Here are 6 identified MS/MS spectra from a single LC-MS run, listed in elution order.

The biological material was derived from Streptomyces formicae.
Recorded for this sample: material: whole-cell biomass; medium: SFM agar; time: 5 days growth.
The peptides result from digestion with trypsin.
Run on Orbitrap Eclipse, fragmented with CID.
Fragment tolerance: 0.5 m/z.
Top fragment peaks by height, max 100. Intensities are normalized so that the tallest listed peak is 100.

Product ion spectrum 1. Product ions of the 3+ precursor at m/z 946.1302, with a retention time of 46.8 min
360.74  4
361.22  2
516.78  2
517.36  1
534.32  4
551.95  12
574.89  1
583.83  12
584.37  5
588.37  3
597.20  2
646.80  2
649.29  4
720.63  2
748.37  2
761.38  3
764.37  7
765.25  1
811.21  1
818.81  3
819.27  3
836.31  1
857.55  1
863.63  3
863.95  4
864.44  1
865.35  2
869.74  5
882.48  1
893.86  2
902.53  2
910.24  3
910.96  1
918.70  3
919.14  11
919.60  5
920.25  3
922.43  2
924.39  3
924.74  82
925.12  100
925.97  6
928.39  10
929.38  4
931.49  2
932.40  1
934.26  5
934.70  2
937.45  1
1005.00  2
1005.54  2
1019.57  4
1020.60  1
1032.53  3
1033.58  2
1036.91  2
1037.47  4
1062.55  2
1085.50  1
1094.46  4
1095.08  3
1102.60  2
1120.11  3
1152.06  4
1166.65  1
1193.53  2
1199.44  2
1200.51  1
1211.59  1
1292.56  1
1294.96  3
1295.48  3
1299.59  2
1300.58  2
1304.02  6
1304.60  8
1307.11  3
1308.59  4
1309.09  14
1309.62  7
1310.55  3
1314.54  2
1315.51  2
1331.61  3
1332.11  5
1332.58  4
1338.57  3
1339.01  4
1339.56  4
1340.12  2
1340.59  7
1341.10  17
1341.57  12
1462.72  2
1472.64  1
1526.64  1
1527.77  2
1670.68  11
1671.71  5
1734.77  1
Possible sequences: {"[TMTpro]-NDDDTGSTTVSASDM[Oxidation]PSDLK[TMTpro]R": 0.90}
Assigned peaks: {"583.83": "y7^2", "1670.68": "b14", "764.37": "b4", "1671.71": "b14+i", "534.32": "b2", "360.74": "y3^2", "649.29": "b3", "1152.06": "y19^2", "1019.57": "y6", "863.95": "y13^2", "1331.61": "b20^2", "1193.53": "b9-H2O", "765.25": "b4+i", "1020.60": "y6+i"}

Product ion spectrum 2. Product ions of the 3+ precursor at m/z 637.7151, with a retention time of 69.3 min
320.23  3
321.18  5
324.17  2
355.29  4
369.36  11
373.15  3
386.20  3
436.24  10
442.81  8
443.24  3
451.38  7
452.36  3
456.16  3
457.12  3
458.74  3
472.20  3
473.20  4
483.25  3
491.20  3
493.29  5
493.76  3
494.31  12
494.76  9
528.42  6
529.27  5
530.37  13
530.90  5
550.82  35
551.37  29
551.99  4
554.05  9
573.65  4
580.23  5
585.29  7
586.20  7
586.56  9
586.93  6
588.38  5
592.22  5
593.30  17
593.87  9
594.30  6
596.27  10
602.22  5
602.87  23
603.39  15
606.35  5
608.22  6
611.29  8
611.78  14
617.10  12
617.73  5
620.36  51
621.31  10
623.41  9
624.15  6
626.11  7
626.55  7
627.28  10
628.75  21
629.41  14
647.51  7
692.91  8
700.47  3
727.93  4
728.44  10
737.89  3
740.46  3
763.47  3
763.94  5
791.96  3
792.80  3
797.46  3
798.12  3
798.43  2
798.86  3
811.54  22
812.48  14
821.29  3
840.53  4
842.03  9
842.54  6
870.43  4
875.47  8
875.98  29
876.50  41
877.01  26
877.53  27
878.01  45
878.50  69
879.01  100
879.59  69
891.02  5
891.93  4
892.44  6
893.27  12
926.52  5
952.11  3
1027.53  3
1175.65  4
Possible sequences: {"[TMTpro]-K[TMTpro]FTDAIVAAGGPR": 0.90}
Assigned peaks: {"550.82": "b4^2", "811.54": "y9", "812.48": "y9+i", "369.36": "b1^2", "627.28": "y7", "728.44": "b8^2", "586.56": "b5^2", "692.91": "b7^2", "528.42": "y6", "926.52": "y10", "457.12": "y5", "386.20": "y4", "1027.53": "y11", "740.46": "y8"}

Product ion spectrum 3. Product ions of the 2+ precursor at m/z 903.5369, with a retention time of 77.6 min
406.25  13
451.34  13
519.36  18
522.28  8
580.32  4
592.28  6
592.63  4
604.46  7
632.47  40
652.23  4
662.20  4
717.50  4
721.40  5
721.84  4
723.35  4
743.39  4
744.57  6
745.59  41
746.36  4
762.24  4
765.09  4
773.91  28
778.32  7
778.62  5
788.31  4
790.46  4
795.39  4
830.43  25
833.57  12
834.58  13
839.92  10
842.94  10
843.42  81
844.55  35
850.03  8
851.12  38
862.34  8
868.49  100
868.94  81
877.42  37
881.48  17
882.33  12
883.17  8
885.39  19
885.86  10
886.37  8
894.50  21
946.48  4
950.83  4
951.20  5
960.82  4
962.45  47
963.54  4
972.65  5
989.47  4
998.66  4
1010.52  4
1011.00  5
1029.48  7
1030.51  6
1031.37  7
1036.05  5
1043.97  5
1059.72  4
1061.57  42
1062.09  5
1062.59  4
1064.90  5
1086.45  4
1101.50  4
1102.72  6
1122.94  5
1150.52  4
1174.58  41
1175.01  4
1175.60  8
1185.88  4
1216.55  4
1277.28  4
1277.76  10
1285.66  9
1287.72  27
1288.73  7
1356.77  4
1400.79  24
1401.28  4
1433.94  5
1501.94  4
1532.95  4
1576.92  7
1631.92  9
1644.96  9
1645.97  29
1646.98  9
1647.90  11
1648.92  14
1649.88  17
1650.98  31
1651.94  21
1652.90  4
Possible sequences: {"[TMTpro]-TLLIVGSSQTEVVR": 0.99}
Assigned peaks: {"962.45": "y9", "1061.57": "y10", "1174.58": "y11", "745.59": "b4", "632.47": "b3", "1287.72": "y12", "1400.79": "y13", "894.50": "parent-H2O^2", "519.36": "b2", "406.25": "b1", "1631.92": "b13", "604.46": "a3", "1288.73": "y12+i", "1433.94": "b11", "963.54": "y9+i", "1532.95": "b12", "717.50": "a4"}

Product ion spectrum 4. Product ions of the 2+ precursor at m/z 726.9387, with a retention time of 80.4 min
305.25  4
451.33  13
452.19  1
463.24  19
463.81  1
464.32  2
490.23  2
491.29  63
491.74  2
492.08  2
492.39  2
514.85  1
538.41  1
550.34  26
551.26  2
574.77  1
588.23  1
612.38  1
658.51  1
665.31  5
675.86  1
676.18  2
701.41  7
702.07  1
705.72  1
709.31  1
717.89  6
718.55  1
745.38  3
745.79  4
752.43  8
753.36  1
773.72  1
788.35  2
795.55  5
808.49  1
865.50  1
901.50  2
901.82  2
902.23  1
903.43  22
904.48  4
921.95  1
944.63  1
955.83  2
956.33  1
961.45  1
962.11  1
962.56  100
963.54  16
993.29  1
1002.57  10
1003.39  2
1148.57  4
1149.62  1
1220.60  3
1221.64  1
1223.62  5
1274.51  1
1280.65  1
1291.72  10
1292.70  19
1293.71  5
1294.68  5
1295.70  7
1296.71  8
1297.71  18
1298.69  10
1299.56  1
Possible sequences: {"[TMTpro]-WPLSDVK[TMTpro]": 0.99}
Assigned peaks: {"962.56": "y6", "491.29": "b1", "550.34": "y2", "903.43": "b5", "463.24": "a1", "963.54": "y6+i", "451.33": "y1", "1002.57": "b6", "752.43": "y4", "701.41": "b3", "717.89": "parent-H2O^2", "665.31": "y3", "904.48": "b5+i", "551.26": "y2+i", "1003.39": "b6+i", "452.19": "y1+i", "753.36": "y4+i"}

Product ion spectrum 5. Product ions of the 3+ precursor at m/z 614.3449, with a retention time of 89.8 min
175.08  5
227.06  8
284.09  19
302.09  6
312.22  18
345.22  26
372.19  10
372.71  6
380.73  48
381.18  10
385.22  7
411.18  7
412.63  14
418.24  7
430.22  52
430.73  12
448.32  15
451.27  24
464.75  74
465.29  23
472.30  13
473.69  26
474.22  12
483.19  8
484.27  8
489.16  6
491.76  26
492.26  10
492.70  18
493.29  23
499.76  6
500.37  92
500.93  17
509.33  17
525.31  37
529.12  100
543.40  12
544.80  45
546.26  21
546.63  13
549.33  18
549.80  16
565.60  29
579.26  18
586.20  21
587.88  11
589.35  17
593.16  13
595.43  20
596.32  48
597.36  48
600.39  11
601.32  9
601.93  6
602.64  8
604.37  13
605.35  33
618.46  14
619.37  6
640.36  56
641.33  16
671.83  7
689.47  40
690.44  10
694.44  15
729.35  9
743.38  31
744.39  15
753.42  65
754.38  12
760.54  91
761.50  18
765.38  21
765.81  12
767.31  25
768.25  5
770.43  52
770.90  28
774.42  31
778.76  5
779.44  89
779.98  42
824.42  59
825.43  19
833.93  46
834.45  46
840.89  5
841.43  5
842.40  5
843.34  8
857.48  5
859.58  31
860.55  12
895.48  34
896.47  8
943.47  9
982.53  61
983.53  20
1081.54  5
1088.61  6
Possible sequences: {"[TMTpro]-ELAAAVSAALDNVHR": 0.99}
Assigned peaks: {"500.37": "b8-H2O^2", "760.54": "b5", "464.75": "b7-H2O^2", "753.42": "y6", "982.53": "y9", "824.42": "y7", "640.36": "y5", "833.93": "b14^2", "544.80": "b9^2", "689.47": "b4", "525.31": "y4", "895.48": "y8", "859.58": "b6", "491.76": "y9^2", "765.38": "b13^2", "983.53": "y9+i", "825.43": "y7+i", "312.22": "y2", "761.50": "b5+i", "509.33": "b8^2", "641.33": "y5+i", "448.32": "y8^2", "618.46": "b3", "860.55": "b6+i", "754.38": "y6+i", "600.39": "b3-H2O", "690.44": "b4+i", "896.47": "y8+i", "411.18": "y3", "1088.61": "b9", "619.37": "b3+i", "175.08": "y1", "1081.54": "y10"}

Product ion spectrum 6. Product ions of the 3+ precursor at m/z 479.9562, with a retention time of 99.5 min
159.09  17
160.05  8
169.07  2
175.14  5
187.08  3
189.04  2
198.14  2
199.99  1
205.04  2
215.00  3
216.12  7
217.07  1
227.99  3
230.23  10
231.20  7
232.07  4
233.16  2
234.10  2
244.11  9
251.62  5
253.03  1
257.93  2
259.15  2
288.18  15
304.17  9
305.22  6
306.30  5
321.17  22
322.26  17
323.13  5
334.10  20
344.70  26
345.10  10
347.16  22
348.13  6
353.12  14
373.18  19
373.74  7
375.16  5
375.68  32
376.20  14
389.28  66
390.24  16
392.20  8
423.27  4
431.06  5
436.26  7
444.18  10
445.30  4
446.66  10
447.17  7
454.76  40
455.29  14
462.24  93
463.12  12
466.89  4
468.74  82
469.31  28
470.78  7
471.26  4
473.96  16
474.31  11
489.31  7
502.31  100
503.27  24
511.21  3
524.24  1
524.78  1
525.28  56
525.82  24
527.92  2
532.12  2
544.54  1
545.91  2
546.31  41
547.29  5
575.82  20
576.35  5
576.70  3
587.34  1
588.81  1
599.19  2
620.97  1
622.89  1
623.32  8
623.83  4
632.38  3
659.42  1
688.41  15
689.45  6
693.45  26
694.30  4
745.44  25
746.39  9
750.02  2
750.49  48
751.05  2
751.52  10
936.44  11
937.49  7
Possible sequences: {"[TMTpro]-AIGFGWITLR": 0.99}
Assigned peaks: {"502.31": "y4", "468.74": "b6^2", "389.28": "y3", "525.28": "b7^2", "750.49": "b5", "546.31": "b3", "375.68": "b5^2", "344.70": "y5^2", "693.45": "b4", "745.44": "y6", "503.27": "y4+i", "575.82": "b8^2", "373.18": "y6^2", "159.09": "imm(W)", "473.96": "parent-H2O^3", "390.24": "y3+i", "688.41": "y5", "288.18": "y2", "936.44": "b6", "446.66": "y7^2", "746.39": "y6+i", "489.31": "b2", "937.49": "b6+i", "689.45": "y5+i", "547.29": "b3+i", "175.14": "y1", "694.30": "b4+i", "632.38": "b9^2"}